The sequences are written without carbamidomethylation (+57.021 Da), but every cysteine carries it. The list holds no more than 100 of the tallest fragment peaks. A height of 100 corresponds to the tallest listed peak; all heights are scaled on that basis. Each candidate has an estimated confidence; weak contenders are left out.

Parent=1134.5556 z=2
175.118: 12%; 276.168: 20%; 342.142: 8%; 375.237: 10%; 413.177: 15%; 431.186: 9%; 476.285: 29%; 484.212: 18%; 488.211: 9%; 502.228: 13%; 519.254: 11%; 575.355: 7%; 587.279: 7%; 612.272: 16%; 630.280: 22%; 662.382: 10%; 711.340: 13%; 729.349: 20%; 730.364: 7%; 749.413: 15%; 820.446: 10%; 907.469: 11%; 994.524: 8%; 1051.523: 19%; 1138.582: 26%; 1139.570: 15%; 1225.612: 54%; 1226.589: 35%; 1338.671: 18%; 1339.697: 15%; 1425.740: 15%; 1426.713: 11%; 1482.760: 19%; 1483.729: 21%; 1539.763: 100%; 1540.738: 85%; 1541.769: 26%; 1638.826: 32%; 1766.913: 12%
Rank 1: AASGSGAQVGGSISSGSSASSVTVTR - high
Precursor error: -1.0 ppm; Matched intensity: 69%; Bond coverage: 20 of 25; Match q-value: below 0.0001; Order taken from the database: A1-G6
Peak labels:
y1: 175.118
y2: 276.168
y3: 375.237
b6-H2O: 413.177
b6: 431.186
y4: 476.285
b7-H2O: 484.212
b7: 502.228
y5: 575.355
b8-H2O: 612.272
b8: 630.280
y6: 662.382
b9-H2O: 711.340
b9: 729.349
y7: 749.413
y8: 820.446
y9: 907.469
y10: 994.524
y11: 1051.523
y12: 1138.582
y13: 1225.612
y14: 1338.671
y15: 1425.740
y16: 1482.760
y17: 1539.763
y18: 1638.826
y19: 1766.913

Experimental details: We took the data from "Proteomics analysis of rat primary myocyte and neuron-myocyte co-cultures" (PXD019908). The specimen is from Rattus norvegicus. Enzymatic digestion was performed using trypsin. Acquisition was done on Q Exactive.